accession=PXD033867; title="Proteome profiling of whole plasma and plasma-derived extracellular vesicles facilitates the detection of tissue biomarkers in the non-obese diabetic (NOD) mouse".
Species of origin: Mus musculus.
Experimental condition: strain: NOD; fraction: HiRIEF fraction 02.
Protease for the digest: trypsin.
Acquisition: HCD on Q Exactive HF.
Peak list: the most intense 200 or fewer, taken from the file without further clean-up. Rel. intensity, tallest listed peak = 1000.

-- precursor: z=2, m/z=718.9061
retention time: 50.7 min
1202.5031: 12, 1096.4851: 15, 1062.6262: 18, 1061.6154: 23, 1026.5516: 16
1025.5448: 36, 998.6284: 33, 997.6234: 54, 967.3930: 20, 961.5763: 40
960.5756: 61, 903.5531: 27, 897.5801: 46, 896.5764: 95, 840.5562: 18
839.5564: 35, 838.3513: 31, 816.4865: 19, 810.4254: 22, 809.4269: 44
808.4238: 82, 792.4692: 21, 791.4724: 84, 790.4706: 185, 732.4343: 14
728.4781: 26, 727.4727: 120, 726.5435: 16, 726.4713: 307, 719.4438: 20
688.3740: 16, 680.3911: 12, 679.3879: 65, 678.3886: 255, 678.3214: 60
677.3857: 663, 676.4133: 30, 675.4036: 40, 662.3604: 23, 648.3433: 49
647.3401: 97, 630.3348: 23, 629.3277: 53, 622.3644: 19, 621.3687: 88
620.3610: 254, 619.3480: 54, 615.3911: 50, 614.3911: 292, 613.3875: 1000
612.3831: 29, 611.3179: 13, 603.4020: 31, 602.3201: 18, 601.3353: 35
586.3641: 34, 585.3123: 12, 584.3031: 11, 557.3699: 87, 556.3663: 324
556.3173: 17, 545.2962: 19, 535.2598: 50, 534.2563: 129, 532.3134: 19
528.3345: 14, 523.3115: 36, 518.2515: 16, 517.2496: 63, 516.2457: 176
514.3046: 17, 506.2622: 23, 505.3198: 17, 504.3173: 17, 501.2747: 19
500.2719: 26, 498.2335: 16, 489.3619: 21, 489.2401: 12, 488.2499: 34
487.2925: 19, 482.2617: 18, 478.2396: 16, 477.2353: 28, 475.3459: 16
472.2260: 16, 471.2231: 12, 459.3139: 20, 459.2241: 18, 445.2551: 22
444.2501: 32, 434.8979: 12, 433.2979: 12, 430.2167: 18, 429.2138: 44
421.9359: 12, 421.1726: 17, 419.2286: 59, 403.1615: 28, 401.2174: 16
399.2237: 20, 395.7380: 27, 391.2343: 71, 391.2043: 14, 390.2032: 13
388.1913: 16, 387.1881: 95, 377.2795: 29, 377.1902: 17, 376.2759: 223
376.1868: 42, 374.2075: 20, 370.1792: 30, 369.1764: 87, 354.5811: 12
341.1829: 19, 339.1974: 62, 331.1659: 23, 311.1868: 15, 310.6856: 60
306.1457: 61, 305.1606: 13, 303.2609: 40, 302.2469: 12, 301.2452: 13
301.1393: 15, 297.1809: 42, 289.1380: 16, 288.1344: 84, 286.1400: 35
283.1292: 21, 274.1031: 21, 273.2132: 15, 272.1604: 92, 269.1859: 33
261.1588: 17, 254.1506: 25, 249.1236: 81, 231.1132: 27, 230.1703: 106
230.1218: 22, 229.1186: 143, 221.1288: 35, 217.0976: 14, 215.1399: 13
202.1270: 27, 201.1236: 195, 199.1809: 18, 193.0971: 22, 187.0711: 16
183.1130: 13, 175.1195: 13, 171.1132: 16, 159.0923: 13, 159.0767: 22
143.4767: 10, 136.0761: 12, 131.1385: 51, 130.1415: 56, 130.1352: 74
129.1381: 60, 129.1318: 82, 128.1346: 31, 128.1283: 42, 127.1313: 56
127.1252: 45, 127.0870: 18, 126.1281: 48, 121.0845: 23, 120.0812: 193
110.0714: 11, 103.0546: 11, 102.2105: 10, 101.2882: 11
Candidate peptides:
1. DIFTGLIGPM[Oxidation]K[TMT6plex], 0.99
Formula: C63[13C]4H110N13[15N]O18S
Calculated mass: 1435.7948 Da
Explained intensity: 74%
Backbone bonds with an ion: 9 of 10
Peak identities:
120.0812: Imm-F
121.0845: Imm-F iso1
126.1281: reporter ion
127.1252: reporter ion
127.1313: reporter ion
128.1283: reporter ion
128.1346: reporter ion
129.1318: reporter ion
129.1381: reporter ion
130.1352: reporter ion
130.1415: reporter ion
131.1385: reporter ion
201.1236: a2
202.1270: a2 iso1
229.1186: b2
230.1218: b2 iso1
230.1703: cleaved tag
254.1506: int TGL-H2O
272.1604: int TGL
288.1344: int FTG-H2O
289.1380: int FTG-H2O iso1
306.1457: int FTG
376.1868: b3
376.2759: y1
377.1902: b3 iso1
377.2795: y1 iso1
395.7380: y5^2
419.2286: int IFTG
459.2241: b4-H2O
459.3139: y2-CH4SO
477.2353: b4
478.2396: b4 iso1
506.2622: a5
516.2457: b5-H2O
517.2496: b5-H2O iso1
518.2515: b5-H2O iso2
523.3115: y2
534.2563: b5
535.2598: b5 iso1
556.3663: y3-CH4SO
557.3699: y3-CH4SO iso1
613.3875: y4-CH4SO
614.3911: y4-CH4SO iso1
615.3911: y4-CH4SO iso2
619.3480: a6
620.3610: y3
621.3687: y3 iso1
629.3277: b6-H2O
630.3348: b6-H2O iso1
647.3401: b6
648.3433: b6 iso1
677.3857: y4
678.3886: y4 iso1
679.3879: y4 iso2
680.3911: y4 iso3
726.4713: y5-CH4SO
727.4727: y5-CH4SO iso1
728.4781: y5-CH4SO iso2
790.4706: y5
791.4724: y5 iso1
792.4692: y5 iso2
839.5564: y6-CH4SO
840.5562: y6-CH4SO iso1
896.5764: y7-CH4SO
897.5801: y7-CH4SO iso1
903.5531: y6
960.5756: y7
961.5763: y7 iso1
997.6234: y8-CH4SO
998.6284: y8-CH4SO iso1
1061.6154: y8
1062.6262: y8 iso1